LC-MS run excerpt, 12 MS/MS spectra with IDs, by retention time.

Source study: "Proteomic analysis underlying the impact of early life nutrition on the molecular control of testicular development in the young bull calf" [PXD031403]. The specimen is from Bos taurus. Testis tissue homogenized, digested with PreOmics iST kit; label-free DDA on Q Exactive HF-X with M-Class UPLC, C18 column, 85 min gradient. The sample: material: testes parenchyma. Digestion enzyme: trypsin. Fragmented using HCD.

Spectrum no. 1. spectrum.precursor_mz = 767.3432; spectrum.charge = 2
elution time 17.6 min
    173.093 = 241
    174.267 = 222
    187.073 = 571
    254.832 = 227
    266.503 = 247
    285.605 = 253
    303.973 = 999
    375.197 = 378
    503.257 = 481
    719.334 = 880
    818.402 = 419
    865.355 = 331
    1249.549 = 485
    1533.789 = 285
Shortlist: {"GEVSNNDVSEGANNK": "fairly high"}
Identified fragments:
187.073 b2
375.197 y3
503.257 y5
719.334 y7
818.402 y8

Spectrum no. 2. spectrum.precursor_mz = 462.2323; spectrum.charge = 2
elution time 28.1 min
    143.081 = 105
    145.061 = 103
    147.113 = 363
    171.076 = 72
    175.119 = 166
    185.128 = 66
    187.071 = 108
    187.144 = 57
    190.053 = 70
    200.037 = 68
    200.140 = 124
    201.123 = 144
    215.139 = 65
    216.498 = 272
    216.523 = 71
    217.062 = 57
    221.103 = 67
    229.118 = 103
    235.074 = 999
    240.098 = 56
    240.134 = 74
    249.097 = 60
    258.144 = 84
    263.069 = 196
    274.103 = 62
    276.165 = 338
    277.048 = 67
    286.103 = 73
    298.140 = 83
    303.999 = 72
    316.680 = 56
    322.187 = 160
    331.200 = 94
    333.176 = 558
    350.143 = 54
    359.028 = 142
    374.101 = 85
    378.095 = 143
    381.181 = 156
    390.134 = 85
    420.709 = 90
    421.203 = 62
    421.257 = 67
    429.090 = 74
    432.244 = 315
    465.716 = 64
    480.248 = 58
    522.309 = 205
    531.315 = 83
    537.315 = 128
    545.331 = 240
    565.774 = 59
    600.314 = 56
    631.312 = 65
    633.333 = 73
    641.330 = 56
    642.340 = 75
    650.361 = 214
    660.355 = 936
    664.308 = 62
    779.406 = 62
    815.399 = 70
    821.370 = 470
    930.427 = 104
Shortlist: {"SGEQTVFR": "fairly high"}
Identified fragments:
145.061 b2
175.119 y1
274.103 b3
316.680 y5-H2O++
322.187 y2
421.257 y3
522.309 y4
633.333 y5-NH3
650.361 y5
779.406 y6

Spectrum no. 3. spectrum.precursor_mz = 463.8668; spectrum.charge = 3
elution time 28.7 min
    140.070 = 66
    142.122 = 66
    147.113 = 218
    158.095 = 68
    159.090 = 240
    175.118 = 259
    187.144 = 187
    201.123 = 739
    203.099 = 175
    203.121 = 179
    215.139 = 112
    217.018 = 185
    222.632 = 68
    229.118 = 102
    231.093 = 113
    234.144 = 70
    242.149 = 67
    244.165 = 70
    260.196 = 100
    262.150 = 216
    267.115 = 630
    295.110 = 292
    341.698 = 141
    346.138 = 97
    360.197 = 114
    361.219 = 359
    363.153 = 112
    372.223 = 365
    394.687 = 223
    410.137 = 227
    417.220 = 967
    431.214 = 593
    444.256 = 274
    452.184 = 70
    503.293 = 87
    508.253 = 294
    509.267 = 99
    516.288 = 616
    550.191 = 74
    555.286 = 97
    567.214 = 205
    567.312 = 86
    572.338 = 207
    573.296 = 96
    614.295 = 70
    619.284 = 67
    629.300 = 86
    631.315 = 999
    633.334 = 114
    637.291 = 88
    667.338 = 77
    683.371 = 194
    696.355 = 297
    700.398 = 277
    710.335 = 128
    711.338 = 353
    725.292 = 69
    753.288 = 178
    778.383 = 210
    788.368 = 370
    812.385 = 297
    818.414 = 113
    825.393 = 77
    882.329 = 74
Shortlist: {"ANHEDWEM[+15.9949]VSR": "high"}
Identified fragments:
158.095 a2
159.090 imm(W)
175.118 y1
262.150 y2
361.219 y3
444.256 y4-CH4SO
452.184 b4
508.253 y4
550.191 b5-NH3
567.214 b5
573.296 y5-CH4SO
619.284 y5-H2O
637.291 y5
725.292 a6
753.288 b6
882.329 b7
Likely also present: M[+15.9949]FDVGGQR, 2+, precursor 463.21. Ions: b2 295.110, y3 360.197, b3 410.137, y4 417.220, y5 516.288, y6 631.315, y7 778.383

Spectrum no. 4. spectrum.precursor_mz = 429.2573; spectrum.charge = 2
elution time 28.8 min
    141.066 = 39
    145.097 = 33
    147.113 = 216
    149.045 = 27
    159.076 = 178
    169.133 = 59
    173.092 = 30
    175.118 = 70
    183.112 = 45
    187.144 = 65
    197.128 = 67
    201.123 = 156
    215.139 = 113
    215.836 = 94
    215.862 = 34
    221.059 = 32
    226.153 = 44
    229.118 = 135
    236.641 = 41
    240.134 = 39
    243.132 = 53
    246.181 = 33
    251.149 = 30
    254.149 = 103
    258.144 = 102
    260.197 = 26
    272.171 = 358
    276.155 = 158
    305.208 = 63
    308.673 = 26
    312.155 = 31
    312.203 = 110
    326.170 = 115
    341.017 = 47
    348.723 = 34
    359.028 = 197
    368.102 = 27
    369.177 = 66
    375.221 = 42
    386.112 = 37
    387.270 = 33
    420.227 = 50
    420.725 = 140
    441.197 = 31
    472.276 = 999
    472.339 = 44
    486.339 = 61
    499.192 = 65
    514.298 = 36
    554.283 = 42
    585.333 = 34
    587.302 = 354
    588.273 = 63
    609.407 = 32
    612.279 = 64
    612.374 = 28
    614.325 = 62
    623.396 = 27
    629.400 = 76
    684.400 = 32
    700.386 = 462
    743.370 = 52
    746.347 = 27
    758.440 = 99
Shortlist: {"VEQQILK": "fairly high"}
Identified fragments:
147.113 y1
201.123 a2
229.118 b2
260.197 y2
612.374 y5-NH3
629.400 y5
758.440 y6
Likely also present: GTLDPVEK, 2+, precursor 429.73. Ions: b2 159.076, y2 276.155, y3 375.221, y4 472.276, y5 587.302, y6 700.386

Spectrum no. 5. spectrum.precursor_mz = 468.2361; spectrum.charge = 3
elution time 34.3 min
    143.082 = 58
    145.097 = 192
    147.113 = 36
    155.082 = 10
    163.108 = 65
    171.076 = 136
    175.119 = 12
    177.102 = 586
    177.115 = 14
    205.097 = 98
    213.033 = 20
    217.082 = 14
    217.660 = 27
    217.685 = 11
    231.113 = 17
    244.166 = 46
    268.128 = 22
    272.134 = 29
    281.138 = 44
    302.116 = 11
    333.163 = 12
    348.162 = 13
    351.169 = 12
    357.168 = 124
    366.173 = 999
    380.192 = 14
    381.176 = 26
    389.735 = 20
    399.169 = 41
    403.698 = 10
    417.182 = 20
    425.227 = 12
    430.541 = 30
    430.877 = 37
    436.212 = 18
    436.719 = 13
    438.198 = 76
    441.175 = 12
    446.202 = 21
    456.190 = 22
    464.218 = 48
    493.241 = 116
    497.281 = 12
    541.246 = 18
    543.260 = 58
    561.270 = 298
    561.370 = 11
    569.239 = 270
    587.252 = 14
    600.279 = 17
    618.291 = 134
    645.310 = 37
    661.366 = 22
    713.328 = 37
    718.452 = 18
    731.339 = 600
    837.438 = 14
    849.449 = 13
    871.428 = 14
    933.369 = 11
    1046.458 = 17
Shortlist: {"IPNDNPEEHIPK": "fairly high"}
Identified fragments:
147.113 y1
244.166 y2
425.227 y7++
430.541 y11+++
430.877 y11+++ isotope
645.310 y11++
849.449 y7
1046.458 b9

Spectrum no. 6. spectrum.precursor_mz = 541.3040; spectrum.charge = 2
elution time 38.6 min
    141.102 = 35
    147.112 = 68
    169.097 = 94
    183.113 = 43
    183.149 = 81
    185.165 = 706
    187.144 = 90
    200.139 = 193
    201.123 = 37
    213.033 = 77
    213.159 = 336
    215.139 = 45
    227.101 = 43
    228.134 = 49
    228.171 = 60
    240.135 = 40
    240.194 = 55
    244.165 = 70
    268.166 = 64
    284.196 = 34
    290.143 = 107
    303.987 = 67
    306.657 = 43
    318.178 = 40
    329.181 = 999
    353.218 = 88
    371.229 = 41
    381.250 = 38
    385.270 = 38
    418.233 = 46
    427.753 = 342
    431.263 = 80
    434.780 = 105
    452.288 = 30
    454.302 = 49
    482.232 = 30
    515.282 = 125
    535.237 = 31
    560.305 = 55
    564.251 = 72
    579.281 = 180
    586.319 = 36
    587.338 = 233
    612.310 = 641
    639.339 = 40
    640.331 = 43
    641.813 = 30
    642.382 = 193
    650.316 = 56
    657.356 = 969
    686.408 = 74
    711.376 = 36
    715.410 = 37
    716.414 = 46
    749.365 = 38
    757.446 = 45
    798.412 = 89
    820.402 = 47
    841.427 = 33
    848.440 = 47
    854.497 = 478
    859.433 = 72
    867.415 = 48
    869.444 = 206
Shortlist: {"VLASVPGPEGR": "fairly high"}
Identified fragments:
185.165 a2
213.159 b2
284.196 b3
306.657 y6++
353.218 b4-H2O
371.229 b4
452.288 b5-H2O
612.310 y6
711.376 y7
798.412 y8
869.444 y9

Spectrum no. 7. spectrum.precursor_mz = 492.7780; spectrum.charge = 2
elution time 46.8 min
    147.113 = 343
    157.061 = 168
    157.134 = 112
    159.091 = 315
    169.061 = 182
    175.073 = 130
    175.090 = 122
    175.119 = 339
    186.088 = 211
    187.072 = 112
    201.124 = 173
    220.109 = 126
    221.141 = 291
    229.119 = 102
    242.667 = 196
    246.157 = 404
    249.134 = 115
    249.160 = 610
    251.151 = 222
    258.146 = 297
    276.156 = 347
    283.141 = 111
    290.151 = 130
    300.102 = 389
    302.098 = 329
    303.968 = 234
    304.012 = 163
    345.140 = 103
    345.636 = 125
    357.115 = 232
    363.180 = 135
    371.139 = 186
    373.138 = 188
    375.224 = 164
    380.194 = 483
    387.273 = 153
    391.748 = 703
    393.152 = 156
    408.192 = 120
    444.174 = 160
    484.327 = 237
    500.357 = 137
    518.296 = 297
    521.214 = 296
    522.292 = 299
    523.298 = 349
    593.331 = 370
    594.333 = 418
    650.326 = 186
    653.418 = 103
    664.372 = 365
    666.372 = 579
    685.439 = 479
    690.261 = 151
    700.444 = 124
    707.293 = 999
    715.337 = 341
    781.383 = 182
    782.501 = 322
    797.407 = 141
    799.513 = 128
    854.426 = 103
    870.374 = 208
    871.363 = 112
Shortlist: {"SDPGQLVLR": "fairly high"}
Identified fragments:
175.073 a2
175.119 y1
387.273 y3
391.748 y7++
500.357 y4
685.439 y6

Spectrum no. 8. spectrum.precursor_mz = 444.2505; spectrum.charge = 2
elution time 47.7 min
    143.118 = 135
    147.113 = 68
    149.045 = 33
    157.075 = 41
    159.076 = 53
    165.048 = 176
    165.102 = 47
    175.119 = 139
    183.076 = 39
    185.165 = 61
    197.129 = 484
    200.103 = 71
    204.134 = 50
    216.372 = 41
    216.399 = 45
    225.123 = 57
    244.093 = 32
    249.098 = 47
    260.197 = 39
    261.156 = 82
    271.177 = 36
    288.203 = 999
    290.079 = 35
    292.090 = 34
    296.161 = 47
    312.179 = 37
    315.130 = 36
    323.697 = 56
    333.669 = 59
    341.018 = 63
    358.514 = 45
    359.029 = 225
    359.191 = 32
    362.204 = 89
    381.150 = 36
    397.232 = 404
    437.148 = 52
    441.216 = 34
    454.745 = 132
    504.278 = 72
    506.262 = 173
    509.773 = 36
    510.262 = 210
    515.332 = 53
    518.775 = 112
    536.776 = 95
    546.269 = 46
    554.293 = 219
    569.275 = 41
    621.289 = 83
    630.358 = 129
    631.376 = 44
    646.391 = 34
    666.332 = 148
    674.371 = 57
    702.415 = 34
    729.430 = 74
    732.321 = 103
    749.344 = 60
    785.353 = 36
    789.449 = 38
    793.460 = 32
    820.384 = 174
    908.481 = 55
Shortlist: {"SAVDLLNR": "fairly high"}
Identified fragments:
159.076 b2
175.119 y1
515.332 y4
630.358 y5
729.430 y6

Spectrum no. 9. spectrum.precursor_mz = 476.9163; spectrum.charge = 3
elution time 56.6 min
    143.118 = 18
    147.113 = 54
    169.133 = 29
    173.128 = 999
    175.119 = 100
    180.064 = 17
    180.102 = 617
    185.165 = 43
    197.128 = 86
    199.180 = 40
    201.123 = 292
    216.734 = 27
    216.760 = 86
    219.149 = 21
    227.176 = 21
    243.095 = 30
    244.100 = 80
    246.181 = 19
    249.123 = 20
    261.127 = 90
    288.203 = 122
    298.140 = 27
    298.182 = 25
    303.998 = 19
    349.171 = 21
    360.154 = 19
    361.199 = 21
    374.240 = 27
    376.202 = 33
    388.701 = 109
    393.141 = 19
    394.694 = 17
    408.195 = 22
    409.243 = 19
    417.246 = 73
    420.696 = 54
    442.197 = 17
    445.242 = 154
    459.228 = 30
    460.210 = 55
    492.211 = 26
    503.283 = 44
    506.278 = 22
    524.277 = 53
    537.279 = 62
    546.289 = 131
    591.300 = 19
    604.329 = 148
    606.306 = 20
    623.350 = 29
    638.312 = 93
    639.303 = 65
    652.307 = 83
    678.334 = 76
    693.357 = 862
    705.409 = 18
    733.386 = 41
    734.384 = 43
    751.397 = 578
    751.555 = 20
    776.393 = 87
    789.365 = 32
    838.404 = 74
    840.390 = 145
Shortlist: {"SLHSVVQSLESDK": "high"}
Identified fragments:
147.113 y1
173.128 a2
201.123 b2
349.171 y3
376.202 b7++
394.694 y7-H2O++
460.210 y4-H2O
506.278 b5-H2O
524.277 b5
537.279 y10-H2O++
546.289 y10++
591.300 y5
606.306 y11-NH3++
623.350 b6
678.334 y6
733.386 b7-H2O
734.384 b7-NH3
751.397 b7
789.365 y7-NH3
Likely also present: LM[+15.9949]FEELR, 2+, precursor 477.24. Ions: y1 175.119, b2 261.127, y2 288.203, b3 408.195, y3 417.246, y5 693.357, y6 840.390

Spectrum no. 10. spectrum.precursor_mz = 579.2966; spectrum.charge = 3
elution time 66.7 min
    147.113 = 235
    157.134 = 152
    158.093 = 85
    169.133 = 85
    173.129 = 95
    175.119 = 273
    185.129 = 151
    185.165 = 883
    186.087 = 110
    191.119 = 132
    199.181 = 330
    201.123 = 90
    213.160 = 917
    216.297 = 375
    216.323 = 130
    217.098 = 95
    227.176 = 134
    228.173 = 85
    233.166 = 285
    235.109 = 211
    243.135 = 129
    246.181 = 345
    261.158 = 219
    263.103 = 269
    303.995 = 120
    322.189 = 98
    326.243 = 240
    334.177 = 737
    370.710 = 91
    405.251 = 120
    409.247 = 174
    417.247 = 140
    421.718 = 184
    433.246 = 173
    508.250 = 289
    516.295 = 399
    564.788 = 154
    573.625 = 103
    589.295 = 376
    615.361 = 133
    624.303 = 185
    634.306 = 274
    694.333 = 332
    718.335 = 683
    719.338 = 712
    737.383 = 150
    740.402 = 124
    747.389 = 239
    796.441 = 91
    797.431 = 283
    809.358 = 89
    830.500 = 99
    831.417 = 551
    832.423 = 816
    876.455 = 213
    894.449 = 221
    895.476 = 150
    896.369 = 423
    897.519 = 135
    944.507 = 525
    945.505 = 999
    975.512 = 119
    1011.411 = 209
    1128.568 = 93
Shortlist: {"NAAHTLPHFLGC[+57.0215]LER": "fairly high"}
Identified fragments:
158.093 a2
175.119 y1
186.087 b2
417.247 y3
421.718 b8++
564.788 y9++
573.625 precursor-NH3+++
634.306 y5
747.389 y6
876.455 y7-H2O
894.449 y7
1128.568 y9

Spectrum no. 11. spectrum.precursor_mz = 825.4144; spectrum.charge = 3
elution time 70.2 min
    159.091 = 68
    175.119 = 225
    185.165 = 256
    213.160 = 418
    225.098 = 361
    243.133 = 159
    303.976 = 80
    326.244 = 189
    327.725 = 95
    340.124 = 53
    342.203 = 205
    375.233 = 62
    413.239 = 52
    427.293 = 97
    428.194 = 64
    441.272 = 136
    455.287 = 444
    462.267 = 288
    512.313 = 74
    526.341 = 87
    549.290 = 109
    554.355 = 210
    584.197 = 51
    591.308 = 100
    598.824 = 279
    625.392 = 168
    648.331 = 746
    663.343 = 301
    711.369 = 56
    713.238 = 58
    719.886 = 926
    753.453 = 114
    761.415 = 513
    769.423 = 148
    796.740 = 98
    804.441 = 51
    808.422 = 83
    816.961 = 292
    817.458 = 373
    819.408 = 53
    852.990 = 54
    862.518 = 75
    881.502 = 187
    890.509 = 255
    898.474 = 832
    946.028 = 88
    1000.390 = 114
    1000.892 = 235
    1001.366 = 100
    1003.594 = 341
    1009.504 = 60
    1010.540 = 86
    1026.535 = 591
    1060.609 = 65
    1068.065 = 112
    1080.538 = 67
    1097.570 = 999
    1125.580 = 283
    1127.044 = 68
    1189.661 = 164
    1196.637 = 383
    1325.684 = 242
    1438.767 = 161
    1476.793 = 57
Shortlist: {"SHDDEEGAGNPLILEQDRPLLR": "fairly high"}
Identified fragments:
175.119 y1
225.098 b2
327.725 y5++
340.124 b3
584.197 b5
713.238 b6
819.408 precursor-H2O+++
852.990 y15++
881.502 y16++
946.028 y17++
1010.540 y18++
1068.065 y19++
1125.580 y20++
Likely also present: LVLEVAQHLGESTVR, 2+, precursor 825.96. Ions: b2 213.160, b3 326.244, y3 375.233, b4 455.287, y4 462.267, b5 554.355, y5 591.308, b6 625.392, y6 648.331, b7 753.453, y7 761.415, b8 890.509, y8 898.474, b9 1003.594, y9 1026.535, b10 1060.609, y10 1097.570, b11 1189.661, y11 1196.637, y12 1325.684, y13 1438.767

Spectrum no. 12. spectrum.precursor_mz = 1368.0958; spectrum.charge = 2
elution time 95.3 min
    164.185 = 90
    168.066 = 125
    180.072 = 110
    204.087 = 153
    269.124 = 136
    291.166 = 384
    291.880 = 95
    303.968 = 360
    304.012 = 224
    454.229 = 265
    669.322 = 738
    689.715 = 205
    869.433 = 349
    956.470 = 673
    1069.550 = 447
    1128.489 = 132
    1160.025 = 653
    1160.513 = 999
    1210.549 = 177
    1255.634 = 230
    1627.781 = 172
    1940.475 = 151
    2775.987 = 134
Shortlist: {"EGETPGNFM[+15.9949]EDEQWLSSISQYSGK": "fairly high"}
Identified fragments:
269.124 PGN internal
291.166 y3
454.229 y4
669.322 y6
869.433 y8
956.470 y9
1069.550 y10
1160.025 y20++
1210.549 y21++
1255.634 y11
1627.781 y14